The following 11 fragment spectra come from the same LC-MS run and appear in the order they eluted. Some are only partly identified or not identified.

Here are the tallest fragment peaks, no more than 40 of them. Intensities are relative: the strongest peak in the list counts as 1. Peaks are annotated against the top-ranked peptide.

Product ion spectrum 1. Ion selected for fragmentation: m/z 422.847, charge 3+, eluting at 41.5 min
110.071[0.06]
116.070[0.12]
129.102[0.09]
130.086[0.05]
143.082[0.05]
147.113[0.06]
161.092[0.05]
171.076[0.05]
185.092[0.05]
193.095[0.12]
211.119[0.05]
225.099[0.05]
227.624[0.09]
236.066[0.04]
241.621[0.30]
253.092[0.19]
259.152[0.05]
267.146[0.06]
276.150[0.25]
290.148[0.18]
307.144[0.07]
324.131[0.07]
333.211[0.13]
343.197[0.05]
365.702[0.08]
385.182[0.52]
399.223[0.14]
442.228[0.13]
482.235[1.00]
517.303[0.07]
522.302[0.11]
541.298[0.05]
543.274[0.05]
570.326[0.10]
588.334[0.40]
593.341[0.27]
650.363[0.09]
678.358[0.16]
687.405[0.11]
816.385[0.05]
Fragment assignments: 147.113 [y(1)] | 307.144 [y(2)] | 543.274 [y(4)] | 816.385 [y(6)] | 129.102 [y(1)-H2O] | 130.086 [y(1)-NH3] | 171.076 [b(2)-H2O] | 161.092 [a(2)] | 110.071 [immonium H]
Top candidate: STDM(ox)C(cam)IHVC(cam)K - moderate, 80%

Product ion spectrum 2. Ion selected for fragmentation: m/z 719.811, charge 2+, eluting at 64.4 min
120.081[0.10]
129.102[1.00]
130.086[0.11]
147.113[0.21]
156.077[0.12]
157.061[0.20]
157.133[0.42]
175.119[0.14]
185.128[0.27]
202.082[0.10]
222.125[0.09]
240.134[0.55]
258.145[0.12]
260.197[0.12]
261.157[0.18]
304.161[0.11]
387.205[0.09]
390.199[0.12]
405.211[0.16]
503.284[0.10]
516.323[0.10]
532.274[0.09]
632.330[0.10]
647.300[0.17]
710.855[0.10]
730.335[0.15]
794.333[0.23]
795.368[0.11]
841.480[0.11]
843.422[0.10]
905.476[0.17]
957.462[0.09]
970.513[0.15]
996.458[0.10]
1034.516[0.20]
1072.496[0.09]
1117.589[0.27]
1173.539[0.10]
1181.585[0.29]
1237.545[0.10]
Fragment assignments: 175.119 [y(1)] | 304.161 [y(2)] | 532.274 [y(4)] | 647.300 [y(5)] | 794.333 [y(6)] | 1237.545 [y(10)] | 202.082 [b(2)] | 730.335 [y(6)-CH4SO] | 843.422 [y(7)-CH4SO] | 957.462 [y(8)-CH4SO] | 1072.496 [y(9)-CH4SO] | 1173.539 [y(10)-CH4SO]
Top candidate: (cam)-GSTDNLM(ox)DDIER - low, 40%

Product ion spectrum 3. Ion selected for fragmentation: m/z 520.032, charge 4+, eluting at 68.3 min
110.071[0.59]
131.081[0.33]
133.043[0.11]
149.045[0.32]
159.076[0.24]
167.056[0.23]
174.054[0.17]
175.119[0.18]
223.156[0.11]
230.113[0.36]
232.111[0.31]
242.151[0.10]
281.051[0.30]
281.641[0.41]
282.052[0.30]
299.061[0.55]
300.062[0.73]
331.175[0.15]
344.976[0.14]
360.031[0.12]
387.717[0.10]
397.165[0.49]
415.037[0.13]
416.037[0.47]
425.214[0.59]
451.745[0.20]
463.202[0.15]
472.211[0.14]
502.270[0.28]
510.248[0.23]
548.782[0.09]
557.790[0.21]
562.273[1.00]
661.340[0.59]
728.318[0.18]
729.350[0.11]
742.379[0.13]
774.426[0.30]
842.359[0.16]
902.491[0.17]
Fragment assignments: 661.340 [y(6)] | 331.175 [y(6)(2+)] | 774.426 [y(7)] | 387.717 [y(7)(2+)] | 902.491 [y(8)] | 451.745 [y(8)(2+)] | 502.270 [y(9)(2+)] | 230.113 [b(4)(2+)] | 557.790 [y(10)-NH3(2+)]
Top candidate: QKDSIM(ox)ILQTQLDSAIQK via the M+1 peak - very low, 35%

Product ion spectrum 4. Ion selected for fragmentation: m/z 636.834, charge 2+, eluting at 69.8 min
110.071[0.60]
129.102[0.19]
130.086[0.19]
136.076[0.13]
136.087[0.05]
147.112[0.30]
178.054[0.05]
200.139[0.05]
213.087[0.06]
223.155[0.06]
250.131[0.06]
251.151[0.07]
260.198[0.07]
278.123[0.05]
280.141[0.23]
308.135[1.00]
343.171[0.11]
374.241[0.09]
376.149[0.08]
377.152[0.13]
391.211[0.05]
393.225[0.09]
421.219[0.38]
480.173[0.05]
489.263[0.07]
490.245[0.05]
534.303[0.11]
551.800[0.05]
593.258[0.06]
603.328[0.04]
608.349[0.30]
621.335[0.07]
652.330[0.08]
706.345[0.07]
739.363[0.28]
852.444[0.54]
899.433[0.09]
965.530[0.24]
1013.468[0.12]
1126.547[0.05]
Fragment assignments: 147.112 [y(1)] | 260.198 [y(2)] | 374.241 [y(3)] | 489.263 [y(4)] | 652.330 [y(5)] | 739.363 [y(6)] | 852.444 [y(7)] | 965.530 [y(8)] | 551.800 [y(9)(2+)] | 308.135 [b(3)] | 421.219 [b(4)] | 534.303 [b(5)] | 621.335 [b(6)] | 899.433 [b(8)] | 1013.468 [b(9)] | 1126.547 [b(10)] | 129.102 [y(1)-H2O] | 130.086 [y(1)-NH3] | 603.328 [b(6)-H2O] | 280.141 [a(3)] | 393.225 [a(4)] | 223.155 [internal HI-CO] | 251.151 [internal HI] | 480.173 [internal SYDN] | 110.071 [immonium H] | 136.076 [immonium Y]
Top candidate: (+26)-SGHILSYDNIK - high, 85%
Residues the ladder does not order: S1-G2

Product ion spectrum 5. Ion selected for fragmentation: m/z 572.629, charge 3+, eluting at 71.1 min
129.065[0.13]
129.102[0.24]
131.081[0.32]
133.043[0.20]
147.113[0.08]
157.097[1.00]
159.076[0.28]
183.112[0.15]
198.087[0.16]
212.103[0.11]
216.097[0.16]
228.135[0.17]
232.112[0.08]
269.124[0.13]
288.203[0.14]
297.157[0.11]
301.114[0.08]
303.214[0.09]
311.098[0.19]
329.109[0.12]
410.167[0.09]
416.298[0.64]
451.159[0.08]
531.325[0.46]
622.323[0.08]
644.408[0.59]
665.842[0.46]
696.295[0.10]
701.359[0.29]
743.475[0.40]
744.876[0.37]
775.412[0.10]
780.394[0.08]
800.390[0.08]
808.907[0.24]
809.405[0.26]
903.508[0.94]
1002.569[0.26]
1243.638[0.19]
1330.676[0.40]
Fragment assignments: 147.113 [y(1)] | 303.214 [y(2)] | 416.298 [y(3)] | 531.325 [y(4)] | 644.408 [y(5)] | 743.475 [y(6)] | 903.508 [y(7)] | 1002.569 [y(8)] | 1243.638 [y(11)] | 622.323 [y(11)(2+)] | 1330.676 [y(12)] | 665.842 [y(12)(2+)] | 701.359 [y(13)(2+)] | 744.876 [y(14)(2+)] | 780.394 [y(15)(2+)] | 808.907 [y(16)(2+)] | 157.097 [b(2)] | 228.135 [b(3)] | 800.390 [y(16)-NH3(2+)] | 297.157 [b(4)-H2O] | 696.295 [b(9)-H2O] | 129.102 [a(2)] | 129.065 [internal GA] | 131.081 [internal AS-CO] | 159.076 [internal AS] | 198.087 [internal GAS-H2O] | 216.097 [internal GAS] | 329.109 [internal SD(-h2o)GS] | 133.043 [immonium C(cam)] | 809.405 [y(16)(2+) isotope]
Top candidate: VGASASD(-h2o)GSVC(cam)VLDLRK - low, 55% / VGASASDGS(-h2o)VC(cam)VLDLRK - very low, 30%
Localization is not certain.

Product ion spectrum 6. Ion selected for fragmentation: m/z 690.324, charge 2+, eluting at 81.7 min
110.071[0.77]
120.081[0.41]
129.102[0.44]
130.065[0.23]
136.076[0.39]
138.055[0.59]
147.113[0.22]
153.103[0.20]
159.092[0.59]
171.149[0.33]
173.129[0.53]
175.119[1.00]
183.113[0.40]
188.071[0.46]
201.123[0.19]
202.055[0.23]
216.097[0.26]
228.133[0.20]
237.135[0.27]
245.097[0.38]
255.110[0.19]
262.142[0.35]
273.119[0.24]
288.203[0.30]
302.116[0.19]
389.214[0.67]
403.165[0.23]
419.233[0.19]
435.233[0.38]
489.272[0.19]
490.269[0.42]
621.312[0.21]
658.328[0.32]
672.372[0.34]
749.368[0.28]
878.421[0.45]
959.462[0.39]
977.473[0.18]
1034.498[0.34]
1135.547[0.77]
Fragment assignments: 175.119 [y(1)] | 435.233 [y(3)] | 621.312 [y(4)] | 749.368 [y(5)] | 878.421 [y(6)] | 977.473 [y(7)] | 1034.498 [y(8)] | 1135.547 [y(9)] | 245.097 [b(2)] | 403.165 [b(4)] | 959.462 [y(7)-H2O] | 136.076 [immonium Y] | 159.092 [immonium W]
Top candidate: (ac)-AMTGVEQWPYR - moderate, 75%

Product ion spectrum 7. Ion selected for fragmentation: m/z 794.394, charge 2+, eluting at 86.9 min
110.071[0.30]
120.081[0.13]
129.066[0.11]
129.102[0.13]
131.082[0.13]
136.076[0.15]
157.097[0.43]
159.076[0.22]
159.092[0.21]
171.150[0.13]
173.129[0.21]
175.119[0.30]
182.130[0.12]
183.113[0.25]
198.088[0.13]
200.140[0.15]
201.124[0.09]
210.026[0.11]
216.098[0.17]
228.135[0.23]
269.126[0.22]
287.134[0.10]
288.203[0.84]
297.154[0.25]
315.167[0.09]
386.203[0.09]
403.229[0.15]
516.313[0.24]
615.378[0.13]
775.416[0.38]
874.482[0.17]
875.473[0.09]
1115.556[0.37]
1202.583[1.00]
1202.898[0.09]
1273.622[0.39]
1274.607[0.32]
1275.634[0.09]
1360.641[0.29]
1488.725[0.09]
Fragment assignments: 175.119 [y(1)] | 288.203 [y(2)] | 403.229 [y(3)] | 516.313 [y(4)] | 615.378 [y(5)] | 775.416 [y(6)] | 874.482 [y(7)] | 1115.556 [y(10)] | 1202.583 [y(11)] | 1273.622 [y(12)] | 1360.641 [y(13)] | 1488.725 [y(15)] | 157.097 [b(2)] | 228.135 [b(3)] | 315.167 [b(4)] | 386.203 [b(5)] | 297.154 [b(4)-H2O] | 129.102 [a(2)] | 200.140 [a(3)] | 129.066 [internal GA] | 131.082 [internal AS-CO] | 159.076 [internal AS] | 198.088 [internal GAS-H2O] | 216.098 [internal GAS] | 287.134 [internal GASA]
Top candidate: VGASASD(-h2o)GSVC(cam)VLDLR - low, 55% / VGASASDGS(-h2o)VC(cam)VLDLR - very low, 30%
Localization is not certain.

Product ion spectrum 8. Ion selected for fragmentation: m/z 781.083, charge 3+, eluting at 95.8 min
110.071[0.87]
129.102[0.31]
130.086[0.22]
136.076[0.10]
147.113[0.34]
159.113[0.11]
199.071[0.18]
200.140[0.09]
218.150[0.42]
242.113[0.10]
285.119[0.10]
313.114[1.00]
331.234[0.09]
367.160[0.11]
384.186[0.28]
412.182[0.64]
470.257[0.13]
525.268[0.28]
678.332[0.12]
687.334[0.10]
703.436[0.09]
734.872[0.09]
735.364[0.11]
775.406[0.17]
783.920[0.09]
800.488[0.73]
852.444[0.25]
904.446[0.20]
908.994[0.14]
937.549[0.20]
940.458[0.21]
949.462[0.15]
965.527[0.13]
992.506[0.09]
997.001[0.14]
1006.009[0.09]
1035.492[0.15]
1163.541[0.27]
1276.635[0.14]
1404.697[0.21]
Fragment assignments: 147.113 [y(1)] | 218.150 [y(2)] | 331.234 [y(3)] | 703.436 [y(7)] | 800.488 [y(8)] | 937.549 [y(9)] | 783.920 [y(14)(2+)] | 852.444 [y(15)(2+)] | 908.994 [y(16)(2+)] | 965.527 [y(17)(2+)] | 199.071 [b(2)] | 313.114 [b(3)] | 412.182 [b(4)] | 525.268 [b(5)] | 775.406 [b(7)] | 904.446 [b(8)] | 1035.492 [b(9)] | 1163.541 [b(10)] | 1276.635 [b(11)] | 1404.697 [b(12)] | 949.462 [b(17)(2+)] | 1006.009 [b(18)(2+)] | 129.102 [y(1)-H2O] | 130.086 [y(1)-NH3] | 200.140 [y(2)-H2O] | 940.458 [b(17)-H2O(2+)] | 997.001 [b(18)-H2O(2+)] | 285.119 [a(3)] | 384.186 [a(4)] | 470.257 [internal PTASL] | 110.071 [immonium H]
Top candidate: (+26)-DGNVLLHEMQIQHPTASLIAK - moderate, 80% / (+26)-DGNVLLHEMQIQHPTASIIAK - very low, 5%
Leucine and isoleucine cannot be told apart here.

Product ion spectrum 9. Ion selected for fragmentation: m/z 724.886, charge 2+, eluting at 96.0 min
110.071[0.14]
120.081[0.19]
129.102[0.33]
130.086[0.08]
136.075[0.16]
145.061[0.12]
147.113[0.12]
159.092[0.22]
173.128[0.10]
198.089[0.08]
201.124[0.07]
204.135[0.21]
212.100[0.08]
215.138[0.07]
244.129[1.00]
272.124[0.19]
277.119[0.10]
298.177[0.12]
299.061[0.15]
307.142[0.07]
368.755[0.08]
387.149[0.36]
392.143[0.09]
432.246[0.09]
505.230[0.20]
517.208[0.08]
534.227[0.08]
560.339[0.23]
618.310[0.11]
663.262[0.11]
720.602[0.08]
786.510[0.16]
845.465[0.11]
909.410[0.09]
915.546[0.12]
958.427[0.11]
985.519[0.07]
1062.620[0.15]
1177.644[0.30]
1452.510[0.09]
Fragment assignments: 147.113 [y(1)] | 204.135 [y(2)] | 432.246 [y(4)] | 560.339 [y(5)] | 786.510 [y(7)] | 915.546 [y(8)] | 1062.620 [y(9)] | 1177.644 [y(10)] | 272.124 [b(2)] | 387.149 [b(3)] | 534.227 [b(4)] | 663.262 [b(5)] | 129.102 [y(1)-H2O] | 130.086 [y(1)-NH3] | 145.061 [a(1)] | 244.129 [a(2)] | 277.119 [internal FE] | 392.143 [internal DFE] | 505.230 [internal DFEL] | 120.081 [immonium F]
Top candidate: (cam)-DVDFELIKVEGK - moderate, 70% / D(cam)VDFELIKVEGK - very low, 5%
Localization is not certain.

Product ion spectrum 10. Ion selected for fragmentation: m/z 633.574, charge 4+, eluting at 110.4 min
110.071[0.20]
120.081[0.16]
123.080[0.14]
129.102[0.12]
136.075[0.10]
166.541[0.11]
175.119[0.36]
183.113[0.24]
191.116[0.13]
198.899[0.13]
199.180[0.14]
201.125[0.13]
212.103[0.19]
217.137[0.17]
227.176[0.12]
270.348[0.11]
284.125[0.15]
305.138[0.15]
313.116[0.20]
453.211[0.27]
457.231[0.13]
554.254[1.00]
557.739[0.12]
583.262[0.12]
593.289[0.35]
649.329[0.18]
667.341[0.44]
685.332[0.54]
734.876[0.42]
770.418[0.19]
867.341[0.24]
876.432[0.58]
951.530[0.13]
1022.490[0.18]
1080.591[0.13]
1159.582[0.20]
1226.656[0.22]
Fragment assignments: 175.119 [y(1)] | 453.211 [y(3)] | 554.254 [y(4)] | 667.341 [y(5)] | 593.289 [b(5)] | 876.432 [b(8)] | 685.332 [b(12)(2+)] | 457.231 [b(12)(3+)] | 734.876 [b(13)(2+)] | 649.329 [y(5)-H2O] | 199.180 [internal LL-CO] | 227.176 [internal LL] | 284.125 [internal PAD] | 110.071 [immonium H] | 136.075 [immonium Y]
Top candidate: (+26)-MLNHAPSVQIHDVPADLLTYDR - very low, 35%

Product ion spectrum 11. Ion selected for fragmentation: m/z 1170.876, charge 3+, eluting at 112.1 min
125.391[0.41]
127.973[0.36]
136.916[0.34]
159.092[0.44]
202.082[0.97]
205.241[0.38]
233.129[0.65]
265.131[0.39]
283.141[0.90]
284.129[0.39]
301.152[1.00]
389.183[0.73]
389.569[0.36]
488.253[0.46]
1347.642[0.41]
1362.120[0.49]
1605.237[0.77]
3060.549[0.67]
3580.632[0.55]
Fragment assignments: none made
Top candidate: unassigned

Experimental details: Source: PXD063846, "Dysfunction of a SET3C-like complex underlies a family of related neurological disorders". Source species: Mus musculus. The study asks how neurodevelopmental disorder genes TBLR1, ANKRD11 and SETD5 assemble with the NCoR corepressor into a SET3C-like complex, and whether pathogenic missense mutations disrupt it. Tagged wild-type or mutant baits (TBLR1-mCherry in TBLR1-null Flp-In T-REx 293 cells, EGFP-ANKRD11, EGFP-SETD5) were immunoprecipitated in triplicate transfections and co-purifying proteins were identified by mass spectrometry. Sample details: strain: Flp-In T-REx 293; material: cells; genotype: TBLR1 knockout; treatment: bait: wild-type TBLR1-mCherry. Protein cleavage by trypsin. The experiment used HCD for fragmentation.